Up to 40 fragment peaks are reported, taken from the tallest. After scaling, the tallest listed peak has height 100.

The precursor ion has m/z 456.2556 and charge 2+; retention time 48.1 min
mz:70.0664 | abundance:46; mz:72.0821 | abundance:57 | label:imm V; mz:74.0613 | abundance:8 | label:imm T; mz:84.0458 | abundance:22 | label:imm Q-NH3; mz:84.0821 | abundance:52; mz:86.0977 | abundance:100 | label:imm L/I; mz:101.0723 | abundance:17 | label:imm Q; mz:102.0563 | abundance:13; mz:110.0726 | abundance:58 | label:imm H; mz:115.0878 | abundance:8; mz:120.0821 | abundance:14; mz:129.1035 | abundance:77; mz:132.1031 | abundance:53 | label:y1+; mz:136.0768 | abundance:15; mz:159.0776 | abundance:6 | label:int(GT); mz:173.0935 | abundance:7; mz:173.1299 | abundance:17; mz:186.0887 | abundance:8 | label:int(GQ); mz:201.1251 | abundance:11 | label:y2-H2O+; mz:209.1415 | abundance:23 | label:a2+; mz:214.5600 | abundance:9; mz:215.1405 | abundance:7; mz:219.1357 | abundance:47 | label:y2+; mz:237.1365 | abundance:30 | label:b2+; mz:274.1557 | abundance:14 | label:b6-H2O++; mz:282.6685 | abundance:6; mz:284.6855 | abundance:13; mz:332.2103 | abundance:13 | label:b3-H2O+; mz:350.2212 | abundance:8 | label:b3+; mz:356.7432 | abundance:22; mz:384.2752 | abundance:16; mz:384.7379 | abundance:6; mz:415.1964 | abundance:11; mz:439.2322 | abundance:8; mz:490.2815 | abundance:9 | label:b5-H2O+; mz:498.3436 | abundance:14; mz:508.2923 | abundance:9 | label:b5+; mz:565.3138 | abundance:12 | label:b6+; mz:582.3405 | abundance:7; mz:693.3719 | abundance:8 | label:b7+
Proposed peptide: HVLGTGQSL, probability 99%
Modifications: none; Chemical formula: C39H66N12O13; Error: +10.3 ppm; Share of listed intensity explained: 58%; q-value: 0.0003; Taxon: Homo sapiens

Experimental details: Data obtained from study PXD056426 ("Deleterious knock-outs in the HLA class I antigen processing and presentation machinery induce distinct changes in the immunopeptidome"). The sample was taken from Homo sapiens. Which protease was used? None; the peptides were measured undigested. Spectra were recorded on Q Exactive HF using HCD fragmentation.